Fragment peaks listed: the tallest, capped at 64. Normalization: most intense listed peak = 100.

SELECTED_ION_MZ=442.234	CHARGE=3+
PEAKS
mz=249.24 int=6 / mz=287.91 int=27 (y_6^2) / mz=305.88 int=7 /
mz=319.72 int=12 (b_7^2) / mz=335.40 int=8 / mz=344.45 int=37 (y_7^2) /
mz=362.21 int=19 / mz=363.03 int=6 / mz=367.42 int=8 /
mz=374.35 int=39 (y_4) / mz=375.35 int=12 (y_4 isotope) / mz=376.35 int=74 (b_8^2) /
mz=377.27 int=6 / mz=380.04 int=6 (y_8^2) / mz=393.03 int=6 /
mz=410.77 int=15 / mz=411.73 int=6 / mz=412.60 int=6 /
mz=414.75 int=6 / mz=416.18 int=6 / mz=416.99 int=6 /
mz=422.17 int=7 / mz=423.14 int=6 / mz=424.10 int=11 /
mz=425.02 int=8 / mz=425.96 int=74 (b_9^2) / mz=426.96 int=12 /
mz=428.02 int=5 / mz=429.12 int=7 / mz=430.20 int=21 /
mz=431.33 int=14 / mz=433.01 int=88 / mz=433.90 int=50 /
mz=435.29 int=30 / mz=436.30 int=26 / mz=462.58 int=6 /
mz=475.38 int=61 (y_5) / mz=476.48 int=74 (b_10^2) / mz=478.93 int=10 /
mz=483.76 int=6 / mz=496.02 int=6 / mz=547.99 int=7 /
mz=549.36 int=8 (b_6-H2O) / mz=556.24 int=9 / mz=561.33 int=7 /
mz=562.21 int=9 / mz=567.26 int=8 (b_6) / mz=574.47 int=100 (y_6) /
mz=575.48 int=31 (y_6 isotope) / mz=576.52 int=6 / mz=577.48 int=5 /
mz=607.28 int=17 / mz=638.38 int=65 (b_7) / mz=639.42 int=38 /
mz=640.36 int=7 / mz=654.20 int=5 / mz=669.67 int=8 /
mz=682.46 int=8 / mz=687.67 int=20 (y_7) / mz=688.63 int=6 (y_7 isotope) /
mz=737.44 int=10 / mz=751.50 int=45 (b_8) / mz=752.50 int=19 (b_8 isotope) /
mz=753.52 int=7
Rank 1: AGHDDAAIVTGIGK
Estimated probability: 99%
Mods: none
Monoisotopic mass: 1323.6783 Da
Matched intensity: 56%
Measured neutral mass: 1323.680 Da
Order taken from the database: A1-A6, G11-K14

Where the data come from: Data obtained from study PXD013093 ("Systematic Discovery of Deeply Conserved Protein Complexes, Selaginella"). The analysed material came from Selaginella moellendorffii. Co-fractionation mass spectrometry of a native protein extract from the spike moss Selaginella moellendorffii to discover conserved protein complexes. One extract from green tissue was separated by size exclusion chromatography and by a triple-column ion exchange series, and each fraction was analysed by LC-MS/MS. Native extract in Tris/NaCl/NP40 buffer; SEC or triple-column ion exchange (PolyWax, PolyWax, PolyCAT) HPLC fractionation; SP3 or ultrafiltration buffer exchange, reduction/alkylation, trypsin digest, C18 desalting; 75 min data-dependent LC-MS/MS on Orbitrap Fusion/Lumos. Sample conditions: run type: fraction series; material: green tissue; extract: native protein extract, size exclusion chromatography; fraction: SEC fraction 04. Cleaved with trypsin. Measurements were performed with Orbitrap Fusion Lumos as the instrument. The fragment scans are low resolution (about ±0.5 m/z).